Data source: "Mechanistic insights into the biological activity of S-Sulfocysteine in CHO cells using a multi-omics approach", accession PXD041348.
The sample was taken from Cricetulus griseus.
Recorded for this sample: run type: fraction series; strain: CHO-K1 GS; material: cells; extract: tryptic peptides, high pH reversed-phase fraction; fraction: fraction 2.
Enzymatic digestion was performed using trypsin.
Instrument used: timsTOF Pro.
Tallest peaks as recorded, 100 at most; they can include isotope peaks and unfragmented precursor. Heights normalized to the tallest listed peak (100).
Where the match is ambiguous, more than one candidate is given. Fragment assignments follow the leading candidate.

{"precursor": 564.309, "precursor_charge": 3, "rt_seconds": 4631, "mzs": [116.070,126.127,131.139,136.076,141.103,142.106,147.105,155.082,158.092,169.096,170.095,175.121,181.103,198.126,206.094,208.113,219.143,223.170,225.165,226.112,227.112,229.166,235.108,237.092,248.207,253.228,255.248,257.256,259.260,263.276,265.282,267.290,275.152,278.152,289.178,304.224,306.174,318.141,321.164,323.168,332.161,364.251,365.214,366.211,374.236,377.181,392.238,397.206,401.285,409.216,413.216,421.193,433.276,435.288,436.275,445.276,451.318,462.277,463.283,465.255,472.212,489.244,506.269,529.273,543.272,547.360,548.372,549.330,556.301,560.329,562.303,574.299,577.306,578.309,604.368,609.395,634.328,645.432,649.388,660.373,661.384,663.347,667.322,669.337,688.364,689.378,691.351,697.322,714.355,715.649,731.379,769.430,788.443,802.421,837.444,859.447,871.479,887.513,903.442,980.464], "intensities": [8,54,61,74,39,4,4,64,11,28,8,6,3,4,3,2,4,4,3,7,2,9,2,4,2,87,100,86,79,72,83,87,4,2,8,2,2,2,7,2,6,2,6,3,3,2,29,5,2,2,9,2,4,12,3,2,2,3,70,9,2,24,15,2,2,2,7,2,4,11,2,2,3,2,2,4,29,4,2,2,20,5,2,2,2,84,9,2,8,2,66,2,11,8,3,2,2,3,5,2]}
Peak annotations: 689.38 is b4 | 136.08 is immonium Y | 463.28 is b2 | 731.38 is y7 | 131.14 is reporter ion | 126.13 is reporter ion | 392.24 is b1 | 634.33 is y6 | 489.24 is y4-NH3 | 661.38 is a4 | 506.27 is y4 | 435.29 is a2 | 560.33 is b3 | 788.44 is b5 | 158.09 is y1-NH3 | 802.42 is y8 | 714.36 is y7-NH3 | 332.16 is internal PAY | 175.12 is y1 | 397.21 is internal APEV | 577.31 is y5 | 364.25 is a1 | 871.48 is b6-H2O | 323.17 is internal PGAP | 445.28 is b2-H2O | 578.31 is y5+i | 409.22 is y3
Assignment: [TMTpro]-SAPEVTAPGAPAYR, probability 99%
Modified residues: a TMTpro tag on the N-terminus
Matched intensity: 40%
Bond coverage: 12 of 13